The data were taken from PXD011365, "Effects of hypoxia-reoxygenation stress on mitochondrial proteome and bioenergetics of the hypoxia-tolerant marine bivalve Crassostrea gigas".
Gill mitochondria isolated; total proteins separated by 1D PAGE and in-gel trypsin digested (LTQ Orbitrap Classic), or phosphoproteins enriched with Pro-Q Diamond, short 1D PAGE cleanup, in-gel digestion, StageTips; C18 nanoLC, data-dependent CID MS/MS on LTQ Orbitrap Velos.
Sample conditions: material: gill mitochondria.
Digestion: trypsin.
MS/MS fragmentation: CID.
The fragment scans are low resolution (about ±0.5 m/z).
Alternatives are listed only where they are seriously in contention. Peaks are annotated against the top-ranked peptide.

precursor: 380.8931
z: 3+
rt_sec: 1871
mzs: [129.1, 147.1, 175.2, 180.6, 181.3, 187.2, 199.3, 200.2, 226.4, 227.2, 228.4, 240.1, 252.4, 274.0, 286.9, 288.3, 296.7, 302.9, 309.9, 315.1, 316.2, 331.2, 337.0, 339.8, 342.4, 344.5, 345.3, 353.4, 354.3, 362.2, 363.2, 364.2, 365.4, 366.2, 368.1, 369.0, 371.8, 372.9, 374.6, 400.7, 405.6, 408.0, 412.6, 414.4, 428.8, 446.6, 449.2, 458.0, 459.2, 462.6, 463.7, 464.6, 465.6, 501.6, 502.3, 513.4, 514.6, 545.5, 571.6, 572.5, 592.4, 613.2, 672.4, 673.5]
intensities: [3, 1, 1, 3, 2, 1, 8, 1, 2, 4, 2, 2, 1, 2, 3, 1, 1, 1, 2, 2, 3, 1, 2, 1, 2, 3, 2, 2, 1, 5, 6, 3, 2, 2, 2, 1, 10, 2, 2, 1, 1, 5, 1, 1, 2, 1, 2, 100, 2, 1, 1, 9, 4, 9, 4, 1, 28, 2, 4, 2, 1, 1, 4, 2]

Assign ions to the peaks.
458.0 = y8++, 514.6 = y9++, 199.3 = a2+, 227.2 = b2+, 672.4 = y6+, 129.1 = y1-H2O+, 673.5 = y6+ isotope

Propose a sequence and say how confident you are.
LLNKPEDALK
Est. probability: 99%

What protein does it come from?
AAA+ ATPase domain-containing protein (A0A8W8KGB7), residues 303 to 312 (shared; other genes: 2).

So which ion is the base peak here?
That peak, m/z 458.0, is y8++: the last 8 residues (NKPEDALK), charge 2+.

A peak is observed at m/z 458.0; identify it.
Ion: y8++. m/z: 458.0. Corresponds to the last 8 residues (NKPEDALK), charge 2+.